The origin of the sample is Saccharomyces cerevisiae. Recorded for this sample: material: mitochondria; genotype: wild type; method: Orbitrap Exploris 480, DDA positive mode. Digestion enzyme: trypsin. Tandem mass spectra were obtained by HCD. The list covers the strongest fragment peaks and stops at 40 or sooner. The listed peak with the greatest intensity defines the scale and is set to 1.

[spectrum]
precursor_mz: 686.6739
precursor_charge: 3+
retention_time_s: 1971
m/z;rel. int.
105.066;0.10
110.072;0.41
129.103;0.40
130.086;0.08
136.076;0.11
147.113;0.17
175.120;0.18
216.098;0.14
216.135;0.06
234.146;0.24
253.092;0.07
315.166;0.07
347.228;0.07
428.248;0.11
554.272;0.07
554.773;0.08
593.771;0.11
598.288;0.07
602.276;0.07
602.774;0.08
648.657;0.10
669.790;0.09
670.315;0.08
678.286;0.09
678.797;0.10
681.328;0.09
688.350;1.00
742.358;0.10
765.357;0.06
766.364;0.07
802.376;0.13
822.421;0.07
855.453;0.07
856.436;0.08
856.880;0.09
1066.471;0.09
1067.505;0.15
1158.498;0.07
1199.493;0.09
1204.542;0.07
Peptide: DGDKVNLLHDSVTSDDISK (high, 90%)
Modified residues: none
Molecular formula: C85H140N24O35
Monoisotopic mass: 2056.9913 Da
Precursor error: +4.2 ppm
Backbone bonds with an ion: 8 of 18
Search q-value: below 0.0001
Taxon: Saccharomyces cerevisiae
Measured neutral mass: 2057.000 Da
Peak labels: {"y1 +K": 147.113, "y2 +S": 234.146, "y3 +I": 347.228, "y7": 765.357, "y10 +DSV": 1066.471, "y11++ +H": 602.276, "b7": 742.358, "b8 +L": 855.453, "b10++ +HD": 554.272, "y1-H2O": 129.103, "y1-NH3": 130.086, "y2-H2O": 216.135, "y11-NH3++": 593.771, "Imm-H": 110.072, "b10++ 13C": 554.773, "y11++ 13C": 602.774}